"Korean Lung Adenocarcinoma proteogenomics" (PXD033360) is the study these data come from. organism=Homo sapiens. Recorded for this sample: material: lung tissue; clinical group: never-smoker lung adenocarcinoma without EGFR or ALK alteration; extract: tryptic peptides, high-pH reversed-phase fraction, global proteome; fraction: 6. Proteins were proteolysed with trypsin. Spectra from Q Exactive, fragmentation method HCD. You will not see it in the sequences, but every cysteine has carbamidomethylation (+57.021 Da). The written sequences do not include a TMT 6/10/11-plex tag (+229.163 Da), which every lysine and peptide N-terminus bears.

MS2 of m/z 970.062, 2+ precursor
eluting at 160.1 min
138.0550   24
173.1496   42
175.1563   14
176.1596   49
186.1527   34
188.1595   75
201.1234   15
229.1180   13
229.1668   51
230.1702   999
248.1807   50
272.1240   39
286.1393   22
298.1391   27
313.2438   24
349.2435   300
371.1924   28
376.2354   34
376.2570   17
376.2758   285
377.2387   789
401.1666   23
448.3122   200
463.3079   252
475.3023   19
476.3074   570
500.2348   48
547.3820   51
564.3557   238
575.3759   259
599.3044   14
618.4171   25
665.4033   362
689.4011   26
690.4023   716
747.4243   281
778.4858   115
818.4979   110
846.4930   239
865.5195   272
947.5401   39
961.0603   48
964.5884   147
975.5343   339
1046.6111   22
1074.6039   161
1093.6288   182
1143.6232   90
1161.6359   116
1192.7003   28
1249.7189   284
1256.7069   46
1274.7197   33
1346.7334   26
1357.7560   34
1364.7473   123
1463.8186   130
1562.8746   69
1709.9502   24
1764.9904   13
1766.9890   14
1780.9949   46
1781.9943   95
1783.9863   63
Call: FVVDGVEVSITTSK, 99%
Mods: only the fixed ones; Calculated mass: 1938.1079 Da; Matched intensity: 91%; Bonds covered: 13 of 13; Species: Homo sapiens; Observed mass: 1938.109 Da; Residues whose order the peaks leave open: none
Assignments:
SI internal 201.1234
VE internal 229.1180
tag ion 230.1702
VDG internal 272.1240
GVE internal 286.1393
a1 349.2435
VVDG internal 371.1924
y1 376.2758
b1 377.2387
DGVE internal 401.1666
a2 448.3122
y2 463.3079
b2 476.3074
a3 547.3820
y3 564.3557
b3 575.3759
y4 665.4033
b4 690.4023
b5 747.4243
y5 778.4858
a6 818.4979
b6 846.4930
y6 865.5195
a7 947.5401
precursor-H2O 2+ 961.0603
y7 964.5884
b7 975.5343
a8 1046.6111
b8 1074.6039
y8 1093.6288
b9-H2O 1143.6232
b9 1161.6359
y9 1192.7003
y10 1249.7189
b10-H2O 1256.7069
b10 1274.7197
y11-H2O 1346.7334
b11-H2O 1357.7560
y11 1364.7473
y12 1463.8186
y13 1562.8746